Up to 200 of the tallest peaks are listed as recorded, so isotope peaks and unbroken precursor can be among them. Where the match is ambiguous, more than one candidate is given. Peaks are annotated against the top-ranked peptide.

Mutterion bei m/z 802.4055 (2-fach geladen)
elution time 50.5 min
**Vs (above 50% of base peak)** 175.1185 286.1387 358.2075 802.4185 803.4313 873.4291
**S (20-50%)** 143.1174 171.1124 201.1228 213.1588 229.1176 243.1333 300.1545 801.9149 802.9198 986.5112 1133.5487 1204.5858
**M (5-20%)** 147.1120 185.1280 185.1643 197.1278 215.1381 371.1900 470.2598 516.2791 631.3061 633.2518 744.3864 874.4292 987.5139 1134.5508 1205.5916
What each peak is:
147.1120: y1
358.2075: y3
516.2791: y5
631.3061: y6
744.3864: y7
873.4291: y8
986.5112: y9
1133.5487: y10
1204.5858: y11
171.1124: b2
286.1387: b3
470.2598: b5
143.1174: a2
185.1280: internal-LA
201.1228: internal-DL-28
215.1381: internal-IE-28
229.1176: internal-DL
243.1333: internal-IE
300.1545: internal-DLA
874.4292: y8 isotope
987.5139: y9 isotope
1134.5508: y10 isotope
1205.5916: y11 isotope
Hits:
  AVDLAM[Oxidation]IELDGTPNK selected as M+1	probable
Modified residues: oxidation on M6
Formula: C68H115N17O25S
Share of listed intensity explained: 67%
Bonds covered: 11 of 14
Residues the ladder does not order: A1-V2, G11-T12, P13-N14

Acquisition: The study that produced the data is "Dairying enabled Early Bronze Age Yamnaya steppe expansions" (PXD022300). The sample: organism: Homo sapiens; material: dental calculus (ancient). The proteins had been digested by trypsin. Instrument of acquisition: Q Exactive HF.